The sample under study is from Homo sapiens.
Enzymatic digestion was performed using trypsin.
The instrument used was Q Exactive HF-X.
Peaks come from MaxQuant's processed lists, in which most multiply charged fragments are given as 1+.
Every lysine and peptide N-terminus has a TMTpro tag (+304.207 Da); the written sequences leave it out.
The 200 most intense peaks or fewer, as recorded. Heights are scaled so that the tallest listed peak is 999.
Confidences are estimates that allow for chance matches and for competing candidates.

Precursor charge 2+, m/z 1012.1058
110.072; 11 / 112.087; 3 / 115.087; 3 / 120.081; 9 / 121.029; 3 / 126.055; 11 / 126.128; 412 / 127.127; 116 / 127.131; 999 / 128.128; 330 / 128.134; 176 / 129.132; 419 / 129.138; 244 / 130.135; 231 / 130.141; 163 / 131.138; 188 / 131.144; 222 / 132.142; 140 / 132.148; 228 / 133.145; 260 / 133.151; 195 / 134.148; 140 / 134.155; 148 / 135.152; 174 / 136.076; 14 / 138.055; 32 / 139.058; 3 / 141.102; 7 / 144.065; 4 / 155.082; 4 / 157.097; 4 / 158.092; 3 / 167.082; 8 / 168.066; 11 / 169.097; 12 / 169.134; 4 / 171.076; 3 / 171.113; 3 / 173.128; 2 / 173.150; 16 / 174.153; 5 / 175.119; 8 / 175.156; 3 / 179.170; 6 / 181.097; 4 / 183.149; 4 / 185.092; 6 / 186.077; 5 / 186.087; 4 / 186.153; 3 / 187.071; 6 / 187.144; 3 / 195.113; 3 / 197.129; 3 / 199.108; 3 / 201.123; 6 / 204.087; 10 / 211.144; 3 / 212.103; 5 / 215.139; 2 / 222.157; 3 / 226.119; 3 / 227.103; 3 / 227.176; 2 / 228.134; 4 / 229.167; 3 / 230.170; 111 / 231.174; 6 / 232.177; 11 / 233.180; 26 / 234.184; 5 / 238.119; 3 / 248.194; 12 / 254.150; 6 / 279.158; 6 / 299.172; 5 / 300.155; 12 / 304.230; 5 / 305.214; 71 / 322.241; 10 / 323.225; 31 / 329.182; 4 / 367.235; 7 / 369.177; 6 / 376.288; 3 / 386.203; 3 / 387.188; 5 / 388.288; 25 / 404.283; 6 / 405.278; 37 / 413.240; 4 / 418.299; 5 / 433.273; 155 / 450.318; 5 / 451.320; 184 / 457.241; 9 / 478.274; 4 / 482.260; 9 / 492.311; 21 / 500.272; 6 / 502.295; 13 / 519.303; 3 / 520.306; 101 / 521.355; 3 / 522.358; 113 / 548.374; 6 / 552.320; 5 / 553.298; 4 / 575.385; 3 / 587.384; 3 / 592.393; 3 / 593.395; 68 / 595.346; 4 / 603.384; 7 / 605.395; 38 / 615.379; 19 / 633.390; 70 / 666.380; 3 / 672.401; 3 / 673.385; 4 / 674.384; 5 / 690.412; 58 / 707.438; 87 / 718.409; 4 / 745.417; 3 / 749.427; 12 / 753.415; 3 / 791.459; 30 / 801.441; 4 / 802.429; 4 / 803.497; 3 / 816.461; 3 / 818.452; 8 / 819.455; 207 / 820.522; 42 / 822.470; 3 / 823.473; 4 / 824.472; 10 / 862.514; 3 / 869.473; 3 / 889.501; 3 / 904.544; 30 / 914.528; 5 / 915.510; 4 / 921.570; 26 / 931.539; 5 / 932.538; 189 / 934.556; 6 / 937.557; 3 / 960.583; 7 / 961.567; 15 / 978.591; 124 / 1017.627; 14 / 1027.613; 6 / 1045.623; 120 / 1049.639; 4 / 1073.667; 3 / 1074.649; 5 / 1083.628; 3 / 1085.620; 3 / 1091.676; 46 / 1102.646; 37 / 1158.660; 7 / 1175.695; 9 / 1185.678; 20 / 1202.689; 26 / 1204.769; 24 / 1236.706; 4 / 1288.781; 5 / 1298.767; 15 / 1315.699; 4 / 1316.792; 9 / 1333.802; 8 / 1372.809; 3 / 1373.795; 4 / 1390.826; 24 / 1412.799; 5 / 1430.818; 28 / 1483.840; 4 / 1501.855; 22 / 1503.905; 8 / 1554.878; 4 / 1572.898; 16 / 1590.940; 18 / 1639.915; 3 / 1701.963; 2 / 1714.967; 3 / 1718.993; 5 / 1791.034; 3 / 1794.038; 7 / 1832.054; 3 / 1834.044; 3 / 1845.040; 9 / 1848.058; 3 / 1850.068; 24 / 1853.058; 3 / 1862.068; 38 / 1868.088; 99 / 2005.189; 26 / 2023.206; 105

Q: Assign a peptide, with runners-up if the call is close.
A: QSLGELIGTLNAAK (99%)

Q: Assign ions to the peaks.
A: tag reporter (127.131) | tag reporter (129.132) | tag reporter (126.128) | tag reporter (128.128) | tag reporter (133.145) | tag reporter (129.138) | tag reporter (130.135) | tag reporter (132.148) | tag reporter (131.144) | b5 (819.455) | tag reporter (133.151) | b6 (932.538) | tag reporter (131.138) | y1 (451.320) | tag reporter (128.134) | tag reporter (135.152) | tag reporter (130.141) | b1 (433.273) | tag reporter (134.155) | tag reporter (132.142) | tag reporter (134.148) | y7 (978.591) | b7 (1045.623) | tag reporter (127.127) | y2 (522.358) | precursor (2023.206) | b2 (520.306) | y4 (707.438) | cleaved tag (305.214) | b3 (633.390) | y3 (593.395) | b4 (690.412) | y8 (1091.676) | y5 (820.522) | a3 (605.395) | b8 (1102.646) | a1 (405.278) | y6-NH3 (904.544) | a5 (791.459) | b11 (1430.818) | y6 (921.570) | y11 (1390.826) | y9 (1204.769) | b12 (1501.855) | a2 (492.311) | b9-H2O (1185.678) | b3-H2O (615.379) | y13 (1590.940) | b13 (1572.898) | b10-H2O (1298.767) | y7-NH3 (961.567) | a7 (1017.627) | b2-H2O (502.295) | internal LGE (300.155) | y12 (1503.905) | y10 (1333.802) | y7-H2O (960.583) | internal GE (187.071) | internal SL (201.123) | b7-H2O (1027.613) | b6-H2O (914.528) | y8-NH3 (1074.649) | internal SLGE (387.188) | b11-H2O (1412.799) | internal LNA (299.172) | b6-NH3 (915.510) | internal LGEL (413.240) | internal LN (228.134) | internal NA (186.087) | b4-NH3 (673.385) | b12-H2O (1483.840) | b13-H2O (1554.878) | b5-NH3 (802.429) | internal TLN (329.182) | y11-NH3 (1373.795) | b5-H2O (801.441) | internal TL-H2O (197.129) | b8-NH3 (1085.620) | internal LG (171.113) | y8-H2O (1073.667) | y3-H2O (575.385) | internal GTLN (386.203) | internal TL-CO (187.144) | b4-H2O (672.401) | y11-H2O (1372.809) | y5-NH3 (803.497) | internal NA-CO (158.092) | internal SL-CO (173.128) | internal LI (227.176) | internal TL (215.139)